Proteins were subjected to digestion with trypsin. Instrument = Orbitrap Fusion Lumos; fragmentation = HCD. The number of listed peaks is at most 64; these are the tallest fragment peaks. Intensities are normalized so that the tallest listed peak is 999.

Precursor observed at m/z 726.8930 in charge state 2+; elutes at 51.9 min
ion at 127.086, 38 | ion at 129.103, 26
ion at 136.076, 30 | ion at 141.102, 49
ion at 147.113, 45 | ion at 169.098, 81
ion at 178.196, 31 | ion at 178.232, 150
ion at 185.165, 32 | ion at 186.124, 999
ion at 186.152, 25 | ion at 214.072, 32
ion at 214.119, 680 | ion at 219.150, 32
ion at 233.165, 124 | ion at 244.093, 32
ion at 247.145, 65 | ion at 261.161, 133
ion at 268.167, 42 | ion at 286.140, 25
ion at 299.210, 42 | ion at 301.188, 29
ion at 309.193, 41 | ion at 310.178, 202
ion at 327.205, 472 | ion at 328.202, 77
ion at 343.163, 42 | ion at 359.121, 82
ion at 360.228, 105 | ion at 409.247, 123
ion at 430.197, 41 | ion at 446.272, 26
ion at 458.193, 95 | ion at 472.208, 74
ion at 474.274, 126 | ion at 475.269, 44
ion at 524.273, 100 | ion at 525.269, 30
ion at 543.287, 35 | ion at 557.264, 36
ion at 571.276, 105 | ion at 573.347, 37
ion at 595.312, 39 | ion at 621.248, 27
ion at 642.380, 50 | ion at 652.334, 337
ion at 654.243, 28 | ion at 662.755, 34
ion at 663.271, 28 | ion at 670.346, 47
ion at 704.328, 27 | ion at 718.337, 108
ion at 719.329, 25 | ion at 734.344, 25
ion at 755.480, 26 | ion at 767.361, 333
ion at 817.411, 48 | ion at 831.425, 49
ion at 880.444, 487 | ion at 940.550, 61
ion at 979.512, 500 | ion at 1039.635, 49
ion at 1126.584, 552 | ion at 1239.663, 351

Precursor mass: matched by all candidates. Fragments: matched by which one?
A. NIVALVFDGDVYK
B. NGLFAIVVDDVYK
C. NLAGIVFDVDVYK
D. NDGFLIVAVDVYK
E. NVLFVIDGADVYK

E fits best. Matched b and y ions stand at 6 for A, 4 for B, 4 for C, 4 for D and 15 for E.

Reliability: high, 99%
Peak annotations: 186.124 -> a2, 214.119 -> b2, 1126.584 -> y10, 979.512 -> y9, 880.444 -> y8, 327.205 -> b3, 1239.663 -> y11, 652.334 -> y6, 767.361 -> y7, 310.178 -> y2, 261.161 -> int(LF), 474.274 -> b4, 233.165 -> int(LF-28), 409.247 -> y3, 360.228 -> int(VLF), 524.273 -> y4, 359.121 -> int(DGAD), 247.145 -> int(FV), 147.113 -> y1, 343.163 -> int(GADV), 299.210 -> a3, 309.193 -> b3-18, 595.312 -> y5, 573.347 -> b5, 219.150 -> int(FV-28), 244.093 -> int(DGA), 136.076 -> Y immonium, 129.103 -> y1-18, 286.140 -> int(IDG)